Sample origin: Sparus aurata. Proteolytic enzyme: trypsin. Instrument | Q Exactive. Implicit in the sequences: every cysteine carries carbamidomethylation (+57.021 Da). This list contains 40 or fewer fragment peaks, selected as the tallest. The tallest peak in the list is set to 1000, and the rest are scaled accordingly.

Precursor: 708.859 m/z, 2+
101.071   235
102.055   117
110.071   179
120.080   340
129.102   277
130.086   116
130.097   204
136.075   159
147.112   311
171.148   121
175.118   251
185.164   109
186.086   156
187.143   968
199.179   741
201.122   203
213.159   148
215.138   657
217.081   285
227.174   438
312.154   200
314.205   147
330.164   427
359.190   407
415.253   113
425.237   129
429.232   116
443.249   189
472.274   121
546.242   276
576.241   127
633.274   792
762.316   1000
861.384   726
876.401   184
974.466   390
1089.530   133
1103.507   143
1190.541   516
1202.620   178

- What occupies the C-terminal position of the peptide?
  Arginine, R.

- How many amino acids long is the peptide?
  Number of residues: 12.

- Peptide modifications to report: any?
  No modifications to list.

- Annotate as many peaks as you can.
  175.118 (y1 +R), 546.242 (y4 +PNC), 633.274 (y5 +S), 762.316 (y6 +E), 861.384 (y7 +V), 974.466 (y8 +L), 1103.507 (y9 +E), 1190.541 (y10 +S), 227.174 (b2 +LL), 314.205 (b3 +S), 443.249 (b4 +E), 425.237 (b4-H2O), 199.179 (a2), 185.164 (LV-CO internal), 201.122 (LS internal), 213.159 (LV internal), 217.081 (SE internal), 312.154 (LSE-H2O internal), 330.164 (LSE internal), 429.232 (SELV internal), 102.055 (imm. E)

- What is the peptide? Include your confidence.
  LLSELVESPNCR
How sure: 99%
Probably co-isolated: TILSSQTVDIPDK (2+), giving 147.112 (y1), 215.138 (b2), 359.190 (y3), 415.253 (b4), 472.274 (y4), 1089.530 (y10), 1202.620 (y11)